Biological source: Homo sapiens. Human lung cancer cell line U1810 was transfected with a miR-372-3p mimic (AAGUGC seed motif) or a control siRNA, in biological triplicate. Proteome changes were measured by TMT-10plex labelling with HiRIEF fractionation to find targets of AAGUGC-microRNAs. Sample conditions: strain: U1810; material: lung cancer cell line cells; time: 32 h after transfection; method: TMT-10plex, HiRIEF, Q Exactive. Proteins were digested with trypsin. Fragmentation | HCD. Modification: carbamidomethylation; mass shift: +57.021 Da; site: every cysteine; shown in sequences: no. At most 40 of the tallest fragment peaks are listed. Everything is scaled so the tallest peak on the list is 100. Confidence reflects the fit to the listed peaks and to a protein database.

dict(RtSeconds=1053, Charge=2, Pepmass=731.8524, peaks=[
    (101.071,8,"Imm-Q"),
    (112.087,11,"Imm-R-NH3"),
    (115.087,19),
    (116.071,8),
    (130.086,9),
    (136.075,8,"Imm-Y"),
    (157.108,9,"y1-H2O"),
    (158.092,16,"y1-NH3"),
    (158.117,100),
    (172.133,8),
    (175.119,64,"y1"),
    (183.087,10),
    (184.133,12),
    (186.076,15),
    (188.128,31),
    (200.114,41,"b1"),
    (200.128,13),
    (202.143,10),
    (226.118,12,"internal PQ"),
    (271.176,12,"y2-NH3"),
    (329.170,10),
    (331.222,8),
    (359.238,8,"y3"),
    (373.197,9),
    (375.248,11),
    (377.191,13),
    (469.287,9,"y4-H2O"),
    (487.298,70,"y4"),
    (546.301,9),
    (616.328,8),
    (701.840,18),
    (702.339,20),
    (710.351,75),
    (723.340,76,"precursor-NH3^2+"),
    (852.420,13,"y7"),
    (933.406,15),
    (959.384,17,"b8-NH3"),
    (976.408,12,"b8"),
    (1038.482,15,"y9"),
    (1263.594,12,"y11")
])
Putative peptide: (carb)-RPQGESYDQAIR
Confidence in the match: 99%
Theoretical neutral mass: 1461.6961 Da; Precursor error: -4.0 ppm; Explained intensity: 49%; Source protein: Transcription elongation factor SPT6 (SUPT6H, Q7KZ85); Protein positions: 1178-1189